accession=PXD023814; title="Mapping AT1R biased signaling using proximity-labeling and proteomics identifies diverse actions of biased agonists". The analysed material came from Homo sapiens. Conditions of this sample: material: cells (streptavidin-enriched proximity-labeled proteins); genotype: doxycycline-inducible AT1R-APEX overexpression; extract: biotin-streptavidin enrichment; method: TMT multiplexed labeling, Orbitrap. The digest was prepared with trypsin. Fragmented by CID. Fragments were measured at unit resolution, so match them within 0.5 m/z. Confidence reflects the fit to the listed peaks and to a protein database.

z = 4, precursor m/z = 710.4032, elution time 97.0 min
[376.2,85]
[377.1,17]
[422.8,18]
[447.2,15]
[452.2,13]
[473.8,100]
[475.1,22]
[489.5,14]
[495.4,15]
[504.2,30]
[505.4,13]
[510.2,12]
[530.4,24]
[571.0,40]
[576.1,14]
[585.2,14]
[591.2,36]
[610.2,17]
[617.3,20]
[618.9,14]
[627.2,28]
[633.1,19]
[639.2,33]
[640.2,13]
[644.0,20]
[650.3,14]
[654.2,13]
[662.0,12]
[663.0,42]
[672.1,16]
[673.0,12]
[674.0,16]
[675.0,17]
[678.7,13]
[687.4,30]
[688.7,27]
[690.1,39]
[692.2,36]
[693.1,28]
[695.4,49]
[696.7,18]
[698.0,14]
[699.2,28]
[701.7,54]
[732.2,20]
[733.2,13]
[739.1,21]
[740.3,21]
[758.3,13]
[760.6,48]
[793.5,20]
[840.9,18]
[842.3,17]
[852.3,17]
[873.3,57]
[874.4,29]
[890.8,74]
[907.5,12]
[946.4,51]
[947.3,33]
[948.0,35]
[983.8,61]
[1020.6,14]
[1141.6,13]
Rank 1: [+229.1629]-TDLSNIPGLLAIDQVLPEESQK[+229.1629]
Assignment confidence: near certain, 99%
Precursor mass error: +1.6 ppm
Intensity explained: 42%
Backbone bonds with an ion: 9 of 21
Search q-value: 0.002
Organism: Homo sapiens
Observed mass: 2837.584 Da
Order not fixed by the main ion series: T1-I6, P7-L10, I12-D13, Q14-V15, P17-E19
Peak labels: y1 at 376.2; y1 iso1 at 377.1; y6++ at 473.8; y2 at 504.2; y7++ at 530.4; y3 at 591.2; y9++ at 644.0; b11++ at 663.0; y11++ at 758.3; y12++ at 793.5; b14++ or y13-H2O++ at 840.9; b6 at 873.3; b6 iso1 at 874.4; b15++ at 890.8; y6 at 946.4; y6 iso1 at 947.3; y16++ at 983.8; y8-NH3 at 1141.6